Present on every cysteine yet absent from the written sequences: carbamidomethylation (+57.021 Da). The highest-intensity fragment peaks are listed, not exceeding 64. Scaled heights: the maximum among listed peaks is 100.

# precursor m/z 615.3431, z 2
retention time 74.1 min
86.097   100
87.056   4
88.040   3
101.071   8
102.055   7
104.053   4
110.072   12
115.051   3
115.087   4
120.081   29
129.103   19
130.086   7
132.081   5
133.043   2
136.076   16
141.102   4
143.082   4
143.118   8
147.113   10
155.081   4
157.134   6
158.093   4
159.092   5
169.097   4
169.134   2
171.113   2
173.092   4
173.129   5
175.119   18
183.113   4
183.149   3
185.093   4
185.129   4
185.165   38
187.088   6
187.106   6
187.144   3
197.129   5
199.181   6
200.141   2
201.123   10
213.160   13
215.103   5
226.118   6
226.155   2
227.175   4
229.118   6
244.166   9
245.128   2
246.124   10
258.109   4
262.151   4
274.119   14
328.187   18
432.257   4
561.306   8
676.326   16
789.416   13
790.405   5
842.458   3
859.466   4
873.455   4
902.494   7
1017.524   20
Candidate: IVDRAMQQLR - medium, 75%
Precursor neutral mass: 1228.672 Da
Assignments: 86.097 is imm L/I; 88.040 is imm D; 101.071 is imm Q; 104.053 is imm M; 158.093 is y1-17; 175.119 is y1; 185.165 is a2; 213.160 is b2; 328.187 is b3; 902.494 is y7; 1017.524 is y8

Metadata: The sample was prepared from Phaeocystis antarctica. The study examines how the Antarctic haptophyte Phaeocystis antarctica responds to a matrix of iron and vitamin B12 conditions, testing whether it requires B12. Cultures were analysed by label-free shotgun proteomics with proteogenomics, which detected a B12-independent methionine synthase fusion protein (MetE-fusion). Enzyme: trypsin. Which instrument? Q Exactive.